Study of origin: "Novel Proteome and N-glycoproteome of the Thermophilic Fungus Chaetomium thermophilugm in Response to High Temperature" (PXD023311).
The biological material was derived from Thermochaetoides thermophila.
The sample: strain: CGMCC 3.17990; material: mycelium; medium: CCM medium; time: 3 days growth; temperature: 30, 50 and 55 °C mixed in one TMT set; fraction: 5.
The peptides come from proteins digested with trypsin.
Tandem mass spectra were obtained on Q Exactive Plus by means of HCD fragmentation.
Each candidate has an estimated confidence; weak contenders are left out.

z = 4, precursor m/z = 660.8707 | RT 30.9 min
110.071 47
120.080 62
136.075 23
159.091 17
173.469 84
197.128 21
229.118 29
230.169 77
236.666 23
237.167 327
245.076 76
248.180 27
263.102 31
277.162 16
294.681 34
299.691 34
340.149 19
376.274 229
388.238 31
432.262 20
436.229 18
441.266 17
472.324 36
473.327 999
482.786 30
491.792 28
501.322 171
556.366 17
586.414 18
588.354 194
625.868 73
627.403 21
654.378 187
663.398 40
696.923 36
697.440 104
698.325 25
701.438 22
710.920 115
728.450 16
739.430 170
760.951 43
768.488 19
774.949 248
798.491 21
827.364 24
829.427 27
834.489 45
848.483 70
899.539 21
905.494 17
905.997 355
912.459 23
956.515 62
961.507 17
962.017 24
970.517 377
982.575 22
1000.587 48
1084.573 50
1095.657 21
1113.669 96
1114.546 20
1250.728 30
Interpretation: (+229.16)-ASLPVTTTLHGLGAFDELDPK(+229.16), probability 0.99
Formula: C114[13C]8H196N26[15N]2O36
Share of listed intensity explained: 83%
Bond coverage: 18 of 20
Protein: Acetolactate synthase (CTHT_0031330, G0S4K5)
Residues: 332-352
Order not shown by the fragments: A1-S2, P4-V5
Peak assignments:
mz,ion
376.274,y1
473.327,y2
237.167,y2++
588.354,y3
294.681,y3++
701.438,y4
388.238,b2
501.322,b3
697.440,b5
798.491,b6
899.539,b7
1000.587,b8
1113.669,b9
1250.728,b10
625.868,b10++
654.378,b11++
710.920,b12++
739.430,b13++
774.949,b14++
848.483,b15++
905.997,b16++
970.517,b17++
1084.573,b19++
982.575,b8-H2O
1095.657,b9-H2O
961.507,b17-H2O++
197.128,int PV
229.118,int LD
245.076,int DE
263.102,int FD
110.071,imm. H
120.080,imm. F
230.169,intact tag